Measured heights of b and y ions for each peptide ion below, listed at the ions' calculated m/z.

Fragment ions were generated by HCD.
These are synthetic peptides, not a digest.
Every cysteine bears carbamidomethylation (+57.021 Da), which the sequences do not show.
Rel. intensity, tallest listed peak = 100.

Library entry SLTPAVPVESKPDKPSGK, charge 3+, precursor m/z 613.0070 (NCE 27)
147.113 = 1 <y1> | 201.123 = 34 <b2> | 204.134 = 1 <y2> | 291.166 = 1 <y3> | 302.171 = 23 <b3> | 364.701 = 1 <y7^2> | 388.219 = 2 <y4> | 470.261 = 1 <b5>
472.264 = 3 <y9^2> | 516.314 = 3 <y5> | 536.785 = 1 <y10^2> | 569.329 = 1 <b6> | 586.320 = 1 <y11^2> | 631.341 = 1 <y6> | 634.846 = 39 <y12^2> | 684.380 = 9 <y13^2>
719.899 = 10 <y14^2> | 725.401 = 1 <b14^2> | 728.394 = 7 <y7> | 768.425 = 100 <y15^2> | 818.949 = 27 <y16^2> | 943.521 = 1 <y9> | 1072.563 = 1 <y10> | 1171.632 = 1 <y11>
1268.684 = 7 <y12>

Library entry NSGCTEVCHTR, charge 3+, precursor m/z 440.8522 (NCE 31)
175.119 = 51 <y1> | 202.082 = 17 <b2> | 276.167 = 36 <y2> | 401.187 = 15 <y6^2> | 413.226 = 47 <y3> | 451.711 = 54 <y7^2> | 531.726 = 20 <y8^2> | 560.237 = 20 <y9^2>
573.256 = 100 <y4> | 672.325 = 64 <y5> | 801.367 = 44 <y6> | 902.415 = 60 <y7>

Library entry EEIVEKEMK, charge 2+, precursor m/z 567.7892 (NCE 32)
147.113 = 29 <y1> | 259.092 = 88 <b2> | 278.153 = 47 <y2> | 332.670 = 1 <y5^2> | 364.695 = 1 <b6^2> | 372.177 = 20 <b3> | 382.205 = 17 <y6^2> | 407.196 = 19 <y3>
438.747 = 31 <y7^2> | 471.245 = 4 <b4> | 503.268 = 8 <y8^2> | 535.291 = 40 <y4> | 600.288 = 2 <b5> | 664.333 = 80 <y5> | 728.383 = 3 <b6> | 763.402 = 100 <y6>
857.425 = 9 <b7> | 876.486 = 49 <y7> | 988.466 = 4 <b8> | 1005.529 = 3 <y8>

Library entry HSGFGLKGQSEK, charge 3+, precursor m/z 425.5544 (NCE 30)
147.113 = 94 <y1> | 225.098 = 52 <b2> | 276.155 = 11 <y2> | 338.685 = 28 <y6^2> | 363.187 = 17 <y3> | 423.738 = 12 <y8^2> | 486.210 = 44 <b5> | 491.246 = 16 <y4>
500.254 = 16 <b10^2> | 525.783 = 16 <y10^2> | 548.267 = 100 <y5> | 564.775 = 22 <b11^2> | 569.299 = 47 <y11^2> | 599.294 = 46 <b6> | 676.362 = 33 <y6>

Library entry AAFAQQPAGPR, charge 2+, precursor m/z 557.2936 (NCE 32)
143.081 = 9 <b2> | 175.119 = 4 <y1> | 249.145 = 3 <y5^2> | 272.172 = 5 <y2> | 290.150 = 36 <b3> | 329.193 = 9 <y3> | 361.187 = 15 <b4> | 377.204 = 7 <y7^2>
400.230 = 5 <y4> | 412.722 = 3 <y8^2> | 486.257 = 12 <y9^2> | 489.246 = 8 <b5> | 497.283 = 100 <y5> | 521.775 = 2 <y10^2> | 617.304 = 6 <b6> | 625.342 = 50 <y6>
753.400 = 52 <y7> | 824.437 = 50 <y8> | 971.506 = 14 <y9>

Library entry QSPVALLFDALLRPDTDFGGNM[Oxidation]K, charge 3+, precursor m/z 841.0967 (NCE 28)
147.113 = 1 <y1> | 216.098 = 49 <b2> | 313.151 = 4 <b3> | 412.219 = 4 <b4> | 483.256 = 4 <b5> | 596.340 = 3 <b6> | 627.283 = 3 <y11^2> | 669.302 = 6 <y6>
740.367 = 3 <y13^2> | 775.885 = 6 <y14^2> | 833.399 = 9 <y15^2> | 906.933 = 27 <y16^2> | 963.475 = 26 <y17^2> | 1020.017 = 22 <y18^2> | 1055.536 = 45 <y19^2> | 1097.457 = 4 <y10>
1105.070 = 9 <y20^2> | 1153.596 = 100 <y21^2>

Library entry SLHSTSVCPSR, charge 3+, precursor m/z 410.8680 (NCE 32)
175.119 = 24 <y1> | 180.106 = 9 <y3^2> | 201.123 = 5 <b2> | 260.121 = 8 <y4^2> | 262.151 = 10 <y2> | 338.182 = 11 <b3> | 359.204 = 100 <y3> | 425.214 = 6 <b4>
519.234 = 45 <y4> | 526.262 = 7 <b5> | 613.294 = 16 <b6> | 712.362 = 7 <b7>

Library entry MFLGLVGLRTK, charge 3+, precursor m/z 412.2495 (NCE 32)
147.113 = 2 <y1> | 248.160 = 2 <y2> | 279.116 = 12 <b2> | 287.687 = 3 <y5^2> | 337.221 = 13 <y6^2> | 392.200 = 1 <b3> | 393.763 = 5 <y7^2> | 404.262 = 6 <y3>
422.274 = 16 <y8^2> | 449.222 = 2 <b4> | 478.816 = 12 <y9^2> | 517.346 = 8 <y4> | 552.350 = 4 <y10^2> | 562.306 = 1 <b5> | 574.367 = 100 <y5> | 673.436 = 60 <y6>
786.520 = 8 <y7> | 843.541 = 55 <y8> | 956.625 = 3 <y9>

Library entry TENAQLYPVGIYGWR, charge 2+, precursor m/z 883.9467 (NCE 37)
175.119 = 12 <y1> | 231.098 = 23 <b2> | 345.140 = 16 <b3> | 361.198 = 3 <y2> | 416.178 = 14 <b4> | 418.220 = 6 <y3> | 544.236 = 3 <b5> | 581.283 = 10 <y4>
657.320 = 2 <b6> | 694.367 = 3 <y5> | 751.389 = 13 <y6> | 850.457 = 4 <y7> | 947.510 = 100 <y8> | 1110.573 = 55 <y9> | 1223.657 = 31 <y10> | 1351.716 = 13 <y11>
1422.753 = 5 <y12> | 1536.796 = 2 <y13>

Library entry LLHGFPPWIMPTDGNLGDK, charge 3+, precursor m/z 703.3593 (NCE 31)
147.113 = 9 <y1> | 227.175 = 6 <b2> | 333.192 = 8 <b6^2> | 364.234 = 3 <b3> | 381.719 = 17 <b7^2> | 421.256 = 4 <b4> | 432.245 = 3 <y4> | 458.722 = 48 <y9^2>
474.758 = 16 <b8^2> | 524.242 = 10 <y10^2> | 531.300 = 11 <b9^2> | 546.288 = 2 <y5> | 568.324 = 28 <b5> | 603.310 = 19 <y6> | 665.377 = 20 <b6> | 695.871 = 2 <b12^2>
718.337 = 17 <y7> | 819.384 = 20 <y8> | 916.437 = 100 <y9> | 948.509 = 51 <b8> | 1047.478 = 17 <y10> | 1061.593 = 17 <b9> | 1160.562 = 3 <y11> | 1192.634 = 3 <b10>

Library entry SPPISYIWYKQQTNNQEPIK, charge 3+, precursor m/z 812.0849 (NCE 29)
147.113 = 16 <y1> | 185.092 = 35 <b2> | 282.145 = 9 <b3> | 357.250 = 28 <y3> | 395.229 = 6 <b4> | 600.304 = 5 <y10^2> | 664.352 = 8 <y11^2> | 745.884 = 9 <y12^2>
838.923 = 17 <y13^2> | 895.465 = 8 <y14^2> | 943.484 = 11 <y8> | 976.997 = 9 <y15^2> | 1020.513 = 21 <y16^2> | 1071.543 = 8 <y9> | 1077.055 = 12 <y17^2> | 1125.581 = 100 <y18^2>
1199.601 = 11 <y10> | 1327.696 = 6 <y11>

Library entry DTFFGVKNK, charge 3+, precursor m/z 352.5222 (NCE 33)
131.081 = 6 <y2^2> | 147.113 = 83 <y1> | 217.082 = 12 <b2> | 261.156 = 71 <y2> | 273.174 = 20 <y5^2> | 346.708 = 37 <y6^2> | 389.251 = 52 <y3> | 488.319 = 18 <y4>
545.341 = 100 <y5> | 692.409 = 40 <y6>

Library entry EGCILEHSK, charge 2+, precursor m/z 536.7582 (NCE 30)
147.113 = 43 <y1> | 234.145 = 25 <y2> | 347.102 = 29 <b3> | 371.204 = 34 <y3> | 443.726 = 24 <y7^2> | 472.237 = 30 <y8^2> | 500.246 = 54 <y4> | 613.330 = 100 <y5>
726.414 = 36 <y6>

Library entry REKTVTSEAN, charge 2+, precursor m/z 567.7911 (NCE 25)
133.061 = 24 <y1> | 204.098 = 20 <y2> | 333.140 = 6 <y3> | 414.246 = 9 <b3> | 420.173 = 6 <y4> | 466.246 = 31 <b8^2> | 501.764 = 100 <b9^2> | 515.294 = 3 <b4>
521.220 = 8 <y5> | 614.362 = 14 <b5> | 620.289 = 4 <y6> | 715.410 = 11 <b6> | 849.431 = 9 <y8> | 931.484 = 23 <b8> | 1002.521 = 17 <b9>